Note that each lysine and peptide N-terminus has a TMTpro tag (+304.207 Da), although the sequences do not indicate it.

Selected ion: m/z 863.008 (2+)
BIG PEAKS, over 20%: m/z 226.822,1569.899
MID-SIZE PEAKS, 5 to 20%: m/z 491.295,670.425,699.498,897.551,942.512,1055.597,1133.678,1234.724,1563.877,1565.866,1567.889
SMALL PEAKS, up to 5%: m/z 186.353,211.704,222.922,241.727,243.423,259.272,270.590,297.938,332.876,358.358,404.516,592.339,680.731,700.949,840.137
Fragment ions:
| m/z | ion |
|---|---|
| 670.425 | y6 |
| 897.551 | y8 |
| 1133.678 | y10 |
| 1234.724 | y11 |
| 491.295 | b1 |
| 592.339 | b2 |
| 942.512 | b5 |
| 1055.597 | b6 |
Match: WTHVNIPLVVSR (prob. 90%)
Intensity explained: 23%
Bond coverage: 5 of 11
Stretches of unproven order: H3-V4, P7-R12

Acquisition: Protease for the digest: trypsin. The instrument in this experiment was Orbitrap Fusion Lumos.